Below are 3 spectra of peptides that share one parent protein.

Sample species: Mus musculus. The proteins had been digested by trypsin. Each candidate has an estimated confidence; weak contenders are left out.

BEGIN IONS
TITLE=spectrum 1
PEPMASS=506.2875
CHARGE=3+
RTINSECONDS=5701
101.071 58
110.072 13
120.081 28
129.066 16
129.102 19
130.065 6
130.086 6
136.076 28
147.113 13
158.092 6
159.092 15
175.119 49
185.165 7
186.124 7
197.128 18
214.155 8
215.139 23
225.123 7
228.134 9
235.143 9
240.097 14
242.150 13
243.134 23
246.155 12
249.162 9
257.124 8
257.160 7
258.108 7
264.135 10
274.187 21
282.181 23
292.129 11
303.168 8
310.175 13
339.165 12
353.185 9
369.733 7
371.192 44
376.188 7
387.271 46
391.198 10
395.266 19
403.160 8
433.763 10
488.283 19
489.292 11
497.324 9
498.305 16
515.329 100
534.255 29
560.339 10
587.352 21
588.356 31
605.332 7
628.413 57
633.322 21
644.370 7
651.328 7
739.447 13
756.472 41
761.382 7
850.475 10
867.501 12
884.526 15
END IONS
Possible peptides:
1) LEQYVQQLQIVR, secure, 99%
Annotation:
515.329,y4
101.071,imm(Q)
628.413,y5
175.119,y1
387.271,y3
371.192,b3
756.472,y6
534.255,b4
136.076,imm(Y)
215.139,a2
243.134,b2
274.187,y2
633.322,b5
498.305,y4-17
884.526,y7
240.097,int EQ-18
739.447,y6-17
242.150,int QL
867.501,y7-17
292.129,int QY
391.198,int QYV
264.135,int QY-28
353.185,b3-18
228.134,int VQ
257.124,int QQ
214.155,int QL-28
258.108,int EQ
257.160,y2-17
761.382,b6
605.332,a5
225.123,b2-18
158.092,y1-17

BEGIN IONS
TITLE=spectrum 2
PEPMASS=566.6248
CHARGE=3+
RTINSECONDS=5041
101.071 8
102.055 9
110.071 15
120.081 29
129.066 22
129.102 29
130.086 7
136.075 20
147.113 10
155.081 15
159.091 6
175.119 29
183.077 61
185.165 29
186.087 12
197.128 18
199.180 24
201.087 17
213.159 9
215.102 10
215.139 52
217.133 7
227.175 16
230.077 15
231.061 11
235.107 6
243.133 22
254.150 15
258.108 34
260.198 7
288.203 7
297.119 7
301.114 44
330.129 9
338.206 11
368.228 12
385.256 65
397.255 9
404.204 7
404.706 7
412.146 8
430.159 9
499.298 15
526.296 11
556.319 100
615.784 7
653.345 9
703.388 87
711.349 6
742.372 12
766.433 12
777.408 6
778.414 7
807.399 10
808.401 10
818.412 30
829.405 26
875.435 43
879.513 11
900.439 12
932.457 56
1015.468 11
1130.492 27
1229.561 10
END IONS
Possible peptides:
1) EIILVDDASTDEHLK, secure, 99%
Annotation:
215.139,a2
129.102,y1-18
1130.492,y10
829.405,y7
243.133,b2
110.071,imm(H)
900.439,y8
742.372,y6
1015.468,y9
526.296,y4
338.206,b3-18
147.113,y1
1229.561,y11
397.255,y3
102.055,a1
130.086,y1-17
260.198,y2

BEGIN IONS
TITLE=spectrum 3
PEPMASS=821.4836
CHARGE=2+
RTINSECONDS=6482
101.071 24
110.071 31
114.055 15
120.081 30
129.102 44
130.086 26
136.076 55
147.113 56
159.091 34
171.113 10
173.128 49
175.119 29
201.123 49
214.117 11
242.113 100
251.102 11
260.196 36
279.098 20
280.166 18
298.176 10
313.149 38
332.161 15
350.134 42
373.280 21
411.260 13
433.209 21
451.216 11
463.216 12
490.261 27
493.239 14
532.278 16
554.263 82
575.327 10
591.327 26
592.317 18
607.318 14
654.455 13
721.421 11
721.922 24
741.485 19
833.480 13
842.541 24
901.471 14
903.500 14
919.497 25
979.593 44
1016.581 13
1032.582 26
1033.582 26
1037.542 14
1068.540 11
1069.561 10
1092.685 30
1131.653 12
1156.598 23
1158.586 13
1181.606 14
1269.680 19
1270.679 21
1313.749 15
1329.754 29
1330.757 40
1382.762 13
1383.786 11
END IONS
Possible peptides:
1) TVYSVLHTSPAILLK, secure, 99%
Annotation:
147.113,y1
136.076,imm(Y)
201.123,b2
173.128,a2
129.102,y1-18
979.593,y9
260.196,y2
110.071,imm(H)
1092.685,y10
130.086,y1-17
842.541,y8
1156.598,b11
373.280,y3
433.209,b4-18
1270.679,b12 13C
1269.680,b12
741.485,y7
532.278,b5-18
901.471,b8
1382.762,b13
654.455,y6
721.421,y13(2+)
451.216,b4
Probably co-isolated: YDALITSNLVPM[+15.9949]YK [z=2] - b2 279.098, b3 350.134, b4 463.216, y4 554.263, y9 1068.540

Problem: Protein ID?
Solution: Polypeptide N-acetylgalactosaminyltransferase 6 (Galnt6, Q8C7U7).

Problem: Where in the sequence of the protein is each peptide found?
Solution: TVYSVLHTSPAILLK (196-210), EIILVDDASTDEHLK (211-225), LEQYVQQLQIVR (228-239).

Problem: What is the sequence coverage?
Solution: 42 of 622 residues, which is 7%.